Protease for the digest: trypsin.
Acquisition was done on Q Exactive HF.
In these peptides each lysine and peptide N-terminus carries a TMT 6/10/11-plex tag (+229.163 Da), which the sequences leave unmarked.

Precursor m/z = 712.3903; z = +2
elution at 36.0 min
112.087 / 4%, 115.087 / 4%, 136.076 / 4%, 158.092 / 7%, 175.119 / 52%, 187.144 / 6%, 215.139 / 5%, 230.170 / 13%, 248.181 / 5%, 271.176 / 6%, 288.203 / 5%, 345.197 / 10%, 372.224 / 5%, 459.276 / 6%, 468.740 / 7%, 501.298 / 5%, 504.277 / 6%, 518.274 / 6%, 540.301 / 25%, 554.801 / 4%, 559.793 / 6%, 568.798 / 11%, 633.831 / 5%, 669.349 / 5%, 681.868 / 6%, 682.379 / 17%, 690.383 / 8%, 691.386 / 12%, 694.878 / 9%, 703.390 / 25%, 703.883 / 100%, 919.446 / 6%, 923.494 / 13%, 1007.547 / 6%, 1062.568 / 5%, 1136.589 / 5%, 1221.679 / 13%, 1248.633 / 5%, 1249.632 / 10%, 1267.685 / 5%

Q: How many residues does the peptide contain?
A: Number of residues: 10.

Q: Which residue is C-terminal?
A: Residue: arginine (R).

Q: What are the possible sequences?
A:
#1 DRGQYSVTLR, near certain

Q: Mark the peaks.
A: 175.119 is y1, 288.203 is y2, 923.494 is y8, 540.301 is y9 2+, 345.197 is b1, 501.298 is b2, 468.740 is b6 2+, 518.274 is b7 2+, 1136.589 is b8, 568.798 is b8 2+, 158.092 is y1-NH3, 271.176 is y2-NH3, 372.224 is y3-NH3, 1062.568 is y9-NH3, 669.349 is b4-NH3, 919.446 is b6-NH3, 559.793 is b8-H2O 2+, 703.390 is p-H2O 2+, 703.883 is p-NH3 2+, 187.144 is int TL-CO, 215.139 is int TL, 112.087 is imm R-NH3, 136.076 is imm Y, 230.170 is tag ion